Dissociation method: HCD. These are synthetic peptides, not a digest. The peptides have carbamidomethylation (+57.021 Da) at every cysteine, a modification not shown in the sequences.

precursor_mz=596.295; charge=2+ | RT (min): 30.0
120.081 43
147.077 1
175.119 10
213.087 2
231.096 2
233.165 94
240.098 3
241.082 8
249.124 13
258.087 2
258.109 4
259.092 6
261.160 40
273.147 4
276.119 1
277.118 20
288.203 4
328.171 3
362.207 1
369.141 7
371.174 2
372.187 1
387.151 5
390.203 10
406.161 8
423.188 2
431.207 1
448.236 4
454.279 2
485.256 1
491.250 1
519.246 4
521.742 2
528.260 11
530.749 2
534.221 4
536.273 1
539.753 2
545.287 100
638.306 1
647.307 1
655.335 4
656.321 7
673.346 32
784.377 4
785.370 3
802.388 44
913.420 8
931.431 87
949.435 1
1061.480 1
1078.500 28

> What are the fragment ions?
175.119 (y1+ +R); 288.203 (y2+ +L); 448.236 (y3+ +C); 545.287 (y4+ +P); 273.147 (y4++); 673.346 (y5+ +Q); 802.388 (y6+ +E); 931.431 (y7+ +E); 1078.500 (y8+ +F); 539.753 (y8++); 261.160 (b2+ +IF); 390.203 (b3+ +E); 519.246 (b4+ +E); 647.307 (b5+ +Q); 431.207 (y3-NH3+); 528.260 (y4-NH3+); 656.321 (y5-NH3+); 784.377 (y6-H2O+); 913.420 (y7-H2O+); 1061.480 (y8-NH3+); 530.749 (y8-H2O++); 233.165 (a2+); 362.207 (a3+); 491.250 (a4+); 231.096 (EE-CO internal); 240.098 (EQ-H2O internal); 241.082 (EE-H2O internal); 249.124 (FE-CO internal); 258.109 (EQ internal); 259.092 (EE internal); 277.118 (FE internal); 369.141 (EEQ-H2O internal); 371.174 (PCL internal); 387.151 (EEQ internal); 406.161 (FEE internal); 534.221 (FEEQ internal); 120.081 (imm. F)

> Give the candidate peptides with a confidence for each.
  IFEEQPCLR, 99%

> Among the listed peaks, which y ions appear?
y1, y2, y3, y4, y5, y6, y7 and y8.

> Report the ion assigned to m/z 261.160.
Assignment for m/z 261.160: b2+, i.e. the first 2 residues (IF), charge 1+.

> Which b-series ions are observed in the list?
b2, b3, b4 and b5.